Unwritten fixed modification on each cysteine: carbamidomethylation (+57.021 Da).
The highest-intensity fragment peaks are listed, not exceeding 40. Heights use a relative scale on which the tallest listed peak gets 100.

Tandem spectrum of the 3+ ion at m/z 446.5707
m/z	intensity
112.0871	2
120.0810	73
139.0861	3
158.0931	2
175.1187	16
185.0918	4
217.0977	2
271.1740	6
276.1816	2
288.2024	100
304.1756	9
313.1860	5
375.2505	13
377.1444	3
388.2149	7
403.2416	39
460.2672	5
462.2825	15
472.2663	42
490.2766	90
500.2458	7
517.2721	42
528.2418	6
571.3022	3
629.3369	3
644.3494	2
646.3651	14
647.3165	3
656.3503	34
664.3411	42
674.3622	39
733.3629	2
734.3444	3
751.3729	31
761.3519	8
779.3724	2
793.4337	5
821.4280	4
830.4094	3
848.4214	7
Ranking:
* RFVSPSFNDIR - very strong
Modified residues: none
Formula: C60H92N18O17
Calculated monoisotopic mass: 1336.6888 Da
Precursor error: +1.1 ppm
Share of listed intensity explained: 94%
Backbone bonds with an ion: 8 of 10
Organism: Sordaria macrospora
Annotation: 112.0871 imm R-NH3, 120.0810 imm F, 158.0931 y1-NH3+, 175.1187 y1+, 185.0918 int SP, 271.1740 y2-NH3+, 276.1816 a2+, 288.2024 y2+, 304.1756 b2+, 375.2505 a3+, 377.1444 int FND, 403.2416 b3+, 462.2825 a4+, 472.2663 b4-H2O+, 490.2766 b4+, 500.2458 y4-NH3+, 517.2721 y4+, 646.3651 a6+, 647.3165 y5-NH3+, 656.3503 b6-H2O+, 664.3411 y5+, 674.3622 b6+, 733.3629 y6-H2O+, 734.3444 y6-NH3+, 751.3729 y6+, 793.4337 a7+, 821.4280 b7+, 830.4094 y7-H2O+, 848.4214 y7+

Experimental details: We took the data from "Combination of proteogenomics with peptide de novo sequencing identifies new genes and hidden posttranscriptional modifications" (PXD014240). Sampled organism(s): Sordaria macrospora. Recorded for this sample: strain: R19027 (wild type); genotype: wild type; genome: PRJNA391581; material: mycelium; time: 7 days; medium: BMM liquid medium; method: trypsin digestion, pH 8. Digest: trypsin.